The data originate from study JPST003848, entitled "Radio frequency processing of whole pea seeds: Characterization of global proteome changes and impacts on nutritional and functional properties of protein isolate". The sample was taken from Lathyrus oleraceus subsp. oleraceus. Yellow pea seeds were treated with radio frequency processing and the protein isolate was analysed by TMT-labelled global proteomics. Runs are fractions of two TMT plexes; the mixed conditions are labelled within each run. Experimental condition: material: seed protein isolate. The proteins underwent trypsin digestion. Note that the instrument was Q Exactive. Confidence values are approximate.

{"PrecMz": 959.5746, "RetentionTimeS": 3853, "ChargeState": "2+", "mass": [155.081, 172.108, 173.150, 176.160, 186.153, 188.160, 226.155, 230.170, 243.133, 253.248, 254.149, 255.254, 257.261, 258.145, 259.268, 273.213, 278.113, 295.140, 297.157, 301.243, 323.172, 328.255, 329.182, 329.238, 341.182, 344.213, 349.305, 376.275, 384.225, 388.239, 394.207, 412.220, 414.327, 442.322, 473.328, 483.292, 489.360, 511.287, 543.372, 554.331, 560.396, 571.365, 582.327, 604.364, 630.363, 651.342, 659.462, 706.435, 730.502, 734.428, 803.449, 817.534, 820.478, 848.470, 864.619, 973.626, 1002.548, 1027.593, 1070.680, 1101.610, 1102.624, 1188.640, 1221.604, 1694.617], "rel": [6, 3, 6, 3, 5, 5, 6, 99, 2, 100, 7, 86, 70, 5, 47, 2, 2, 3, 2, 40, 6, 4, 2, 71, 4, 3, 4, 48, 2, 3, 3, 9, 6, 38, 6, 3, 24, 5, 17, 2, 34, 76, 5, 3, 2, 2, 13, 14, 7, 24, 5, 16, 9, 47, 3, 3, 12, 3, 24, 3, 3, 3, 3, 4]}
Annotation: 155.081 internal PG | 230.170 whole tag | 243.133 internal IE | 254.149 internal PGV | 258.145 internal VSA | 278.113 internal YN | 301.243 a1 | 329.182 internal SAVA | 329.238 b1 | 341.182 internal PGVS | 376.275 y1 | 412.220 internal PGVSA | 414.327 a2 | 442.322 b2 | 489.360 y2 | 511.287 internal PGVSAV | 543.372 a3 | 560.396 y3 | 571.365 b3 | 659.462 y4 | 706.435 a4 | 730.502 y5 | 734.428 b4 | 817.534 y6 | 820.478 a5 | 848.470 b5 | 973.626 y8 | 1002.548 b7 | 1070.680 y9 | 1101.610 b8 | 1188.640 b9
Call: (+229.16)-VIEYNPGVSAVAIK(+229.16) - 99%
PTMs: a TMT 6/10/11-plex tag on the N-terminus and a TMT 6/10/11-plex tag on K14
Calculated mass: 1917.1341 Da
Bond coverage: 13 of 13
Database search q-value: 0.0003
Protein's organism: Pisum sativum
Precursor neutral mass: 1917.135 Da